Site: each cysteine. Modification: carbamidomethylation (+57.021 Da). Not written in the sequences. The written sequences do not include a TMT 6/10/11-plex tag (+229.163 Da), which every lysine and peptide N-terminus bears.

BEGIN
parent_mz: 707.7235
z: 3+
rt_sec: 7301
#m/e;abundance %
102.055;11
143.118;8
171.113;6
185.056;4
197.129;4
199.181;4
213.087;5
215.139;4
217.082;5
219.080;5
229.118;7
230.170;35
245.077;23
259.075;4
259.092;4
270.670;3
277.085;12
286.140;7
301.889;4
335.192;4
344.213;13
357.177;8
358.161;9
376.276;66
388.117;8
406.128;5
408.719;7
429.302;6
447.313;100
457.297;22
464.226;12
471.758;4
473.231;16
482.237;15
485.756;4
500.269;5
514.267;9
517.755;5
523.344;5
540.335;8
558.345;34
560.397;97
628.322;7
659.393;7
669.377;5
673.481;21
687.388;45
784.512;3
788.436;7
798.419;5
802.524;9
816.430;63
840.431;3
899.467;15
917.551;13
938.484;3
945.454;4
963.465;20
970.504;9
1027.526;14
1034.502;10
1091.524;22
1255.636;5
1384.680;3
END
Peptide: NLTEEM(ox)AGLDEIIAK 0.99
Matched intensity: 87% | Observed mass: 2120.149 Da
Assignments:
E immonium: 102.055
int. GL-CO: 143.118
int. GL: 171.113
int. LT-H2O: 197.129
int. LT: 215.139
int. DE-CO: 217.082
int. M(ox)A: 219.080
int. LD: 229.118
tag ion: 230.170
int. DE: 245.077
int. EM(ox)-H2O: 259.075
int. EE: 259.092
int. EM(ox): 277.085
int. GLD: 286.140
b1: 344.213
int. AGLD: 357.177
int. LDE: 358.161
y1: 376.276
int. EEM(ox)-H2O: 388.117
int. EEM(ox): 406.128
a2: 429.302
y2: 447.313
b2: 457.297
b3-H2O: 540.335
b3: 558.345
y3: 560.397
a4: 659.393
b4-H2O: 669.377
y4: 673.481
b4: 687.388
y5-H2O: 784.512
a5: 788.436
b5-H2O: 798.419
y5: 802.524
b5: 816.430
b6-CH4SO: 899.467
y6: 917.551
b6-H2O: 945.454
b6: 963.465
b7-CH4SO: 970.504
b8-CH4SO: 1027.526
b7: 1034.502
b8: 1091.524
b10-CH4SO: 1255.636
b11-CH4SO: 1384.680

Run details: Sample: Mus musculus. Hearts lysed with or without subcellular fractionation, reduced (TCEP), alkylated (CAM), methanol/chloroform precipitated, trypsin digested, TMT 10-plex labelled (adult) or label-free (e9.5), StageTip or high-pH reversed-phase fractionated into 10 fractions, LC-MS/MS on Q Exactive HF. Sample details: material: heart; mixed conditions: sexes and strains or genotypes in one TMT set; fraction: 3. Protein cleavage by trypsin. Peptides were fragmented with HCD and the spectra were recorded on Q Exactive HF.